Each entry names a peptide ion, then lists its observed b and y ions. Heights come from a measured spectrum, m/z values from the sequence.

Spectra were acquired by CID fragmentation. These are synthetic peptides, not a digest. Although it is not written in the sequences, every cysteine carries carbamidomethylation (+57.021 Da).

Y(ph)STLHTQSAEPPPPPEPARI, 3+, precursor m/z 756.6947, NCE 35
(390.224, 3) = y7++;
(438.751, 15) = y8++;
(456.293, 1) = y4;
(487.277, 12) = y9++;
(535.803, 100) = y10++;
(600.325, 8) = y11++;
(648.269, 8) = b11++;
(679.359, 1) = y13++;
(682.388, 3) = y6;
(696.795, 3) = b12++;
(745.322, 3) = b13++;
(779.441, 3) = y7;
(876.494, 6) = y8;
(973.547, 6) = y9;
(1069.435, 2) = b9;
(1070.599, 5) = y10;
(1198.478, 54) = b10;
(1199.642, 27) = y11;
(1295.530, 2) = b11

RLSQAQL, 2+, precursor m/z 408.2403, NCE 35
(132.102, 19) = y1;
(243.145, 11) = b4++;
(260.160, 12) = y2;
(270.192, 4) = b2;
(278.664, 19) = b5++;
(331.198, 8) = y3;
(342.693, 100) = b6++;
(357.224, 3) = b3;
(459.256, 2) = y4;
(485.283, 25) = b4;
(546.288, 3) = y5;
(556.320, 32) = b5;
(684.379, 90) = b6

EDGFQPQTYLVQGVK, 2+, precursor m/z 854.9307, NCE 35
(303.203, 1) = y3;
(431.261, 9) = y4;
(449.167, 2) = b4;
(530.330, 4) = y5;
(566.822, 2) = y10++;
(577.225, 11) = b5;
(630.851, 3) = y11++;
(643.414, 7) = y6;
(732.896, 3) = y13++;
(802.337, 1) = b7;
(806.477, 6) = y7;
(907.525, 5) = y8;
(1035.583, 2) = y9;
(1066.448, 2) = b9;
(1132.636, 100) = y10;
(1179.532, 2) = b10;
(1260.695, 9) = y11;
(1278.600, 2) = b11;
(1406.659, 2) = b12;
(1562.749, 2) = b14

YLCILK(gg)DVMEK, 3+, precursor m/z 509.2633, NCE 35
(276.155, 3) = y2;
(277.155, 11) = b2;
(407.196, 14) = y3;
(432.218, 33) = y6++;
(437.185, 10) = b3;
(453.249, 4) = b6++;
(488.760, 20) = y7++;
(545.302, 10) = y8++;
(550.269, 9) = b4;
(560.297, 3) = b8++;
(621.291, 22) = y5;
(625.318, 100) = y9++;
(663.353, 10) = b5;
(681.860, 16) = y10++;
(690.339, 2) = b10++;
(863.429, 4) = y6;
(976.513, 3) = y7

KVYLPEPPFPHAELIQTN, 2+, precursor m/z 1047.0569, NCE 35
(362.167, 3) = y3;
(391.234, 3) = b3;
(475.251, 3) = y4;
(504.318, 30) = b4;
(585.301, 1) = y10++;
(588.335, 2) = y5;
(601.371, 2) = b5;
(633.828, 2) = y11++;
(653.353, 1) = b11++;
(682.354, 4) = y12++;
(717.378, 3) = y6;
(730.413, 69) = b6;
(746.875, 2) = y13++;
(753.393, 12) = b13++;
(788.415, 4) = y7;
(795.402, 18) = y14++;
(809.935, 26) = b14++;
(827.466, 4) = b7;
(851.944, 4) = y15++;
(866.477, 54) = b15++;
(924.519, 8) = b8;
(925.474, 14) = y8;
(930.506, 49) = b16++;
(933.475, 15) = y16++;
(981.030, 62) = b17++;
(983.009, 9) = y17++;
(1022.527, 24) = y9;
(1071.587, 31) = b9;
(1168.640, 2) = b10;
(1169.595, 2) = y10;
(1266.648, 6) = y11;
(1305.699, 13) = b11;
(1363.700, 100) = y12;
(1376.736, 8) = b12;
(1492.743, 2) = y13;
(1505.779, 10) = b13;
(1589.796, 60) = y14;
(1618.863, 11) = b14;
(1702.880, 12) = y15;
(1731.947, 18) = b15;
(1865.943, 2) = y16

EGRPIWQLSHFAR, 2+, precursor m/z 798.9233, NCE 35
(343.172, 11) = b3;
(393.224, 2) = y3;
(522.772, 2) = y8++;
(530.283, 3) = y4;
(553.309, 2) = b5;
(602.815, 4) = b10++;
(617.315, 7) = y5;
(627.841, 9) = y10++;
(676.349, 5) = b11++;
(705.891, 4) = y11++;
(711.867, 9) = b12++;
(730.399, 6) = y6;
(734.402, 100) = y12++;
(739.389, 2) = b6;
(858.458, 6) = y7;
(867.447, 2) = b7;
(980.531, 4) = b8;
(1044.537, 11) = y8;
(1067.563, 4) = b9;
(1157.621, 1) = y9;
(1204.622, 3) = b10;
(1254.674, 44) = y10;
(1351.691, 1) = b11;
(1422.728, 8) = b12

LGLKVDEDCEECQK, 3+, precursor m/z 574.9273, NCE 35
(171.113, 4) = b2;
(275.171, 5) = y2;
(282.626, 3) = y4++;
(284.197, 5) = b3;
(313.697, 5) = b6++;
(347.147, 7) = y5++;
(378.219, 5) = b7++;
(412.292, 8) = b4;
(427.163, 68) = y6++;
(435.202, 100) = y3;
(484.676, 23) = y7++;
(511.360, 17) = b5;
(515.747, 41) = b9++;
(549.197, 9) = y8++;
(564.245, 96) = y4;
(580.269, 6) = b10++;
(606.711, 4) = y9++;
(626.387, 18) = b6;
(644.790, 49) = b11++;
(656.245, 6) = y10++;
(693.287, 94) = y5;
(720.292, 10) = y11++;
(724.805, 22) = b12++;
(755.430, 27) = b7;
(776.835, 37) = y12++;
(788.835, 31) = b13++;
(805.345, 49) = y13++;
(853.318, 28) = y6;
(870.457, 48) = b8;
(968.345, 5) = y7;
(1030.487, 8) = b9;
(1159.530, 3) = b10

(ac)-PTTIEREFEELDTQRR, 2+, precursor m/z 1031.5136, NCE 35
(342.166, 2) = b3;
(455.250, 3) = b4;
(459.279, 2) = y3;
(560.326, 31) = y4;
(584.293, 1) = b5;
(597.299, 1) = y9++;
(637.799, 1) = b10++;
(661.820, 5) = y10++;
(675.353, 2) = y5;
(740.394, 23) = b6;
(751.854, 2) = b12++;
(788.437, 8) = y6;
(804.392, 2) = y12++;
(860.934, 1) = y13++;
(866.407, 1) = b14++;
(869.436, 13) = b7;
(911.458, 2) = y14++;
(917.480, 10) = y7;
(944.458, 100) = b15++;
(961.982, 5) = y15++;
(1016.505, 5) = b8;
(1145.547, 44) = b9;
(1193.591, 6) = y9;
(1274.590, 25) = b10;
(1322.634, 2) = y10;
(1387.674, 6) = b11;
(1502.701, 79) = b12;
(1603.749, 2) = b13;
(1731.807, 7) = b14;
(1887.908, 37) = b15

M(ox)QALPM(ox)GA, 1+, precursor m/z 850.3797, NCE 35
(294.112, 1) = y3;
(347.138, 14) = b3;
(391.165, 100) = y4;
(460.222, 27) = b4;
(504.249, 10) = y5;
(575.286, 2) = y6;
(704.311, 8) = b6;
(761.332, 4) = b7

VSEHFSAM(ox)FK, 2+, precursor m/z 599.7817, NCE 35
(294.181, 9) = y2;
(441.217, 9) = y3;
(442.210, 100) = y7++;
(453.209, 38) = b4;
(506.731, 32) = y8++;
(512.254, 15) = y4;
(550.247, 82) = y9++;
(687.310, 9) = b6;
(746.354, 79) = y6;
(758.347, 6) = b7;
(883.413, 29) = y7;
(905.382, 12) = b8;
(1012.456, 6) = y8;
(1052.451, 12) = b9

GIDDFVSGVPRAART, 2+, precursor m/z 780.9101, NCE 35
(401.167, 1) = b4;
(414.246, 1) = y8++;
(418.241, 3) = y4;
(457.762, 2) = y9++;
(507.296, 3) = y10++;
(548.235, 2) = b5;
(572.293, 4) = b11++;
(580.830, 100) = y11++;
(607.812, 4) = b12++;
(638.344, 77) = y12++;
(647.304, 2) = b6;
(671.395, 4) = y6;
(695.857, 4) = y13++;
(721.381, 19) = b14++;
(827.485, 1) = y8;
(890.425, 2) = b9;
(914.517, 2) = y9;
(1143.579, 4) = b11;
(1285.654, 2) = b13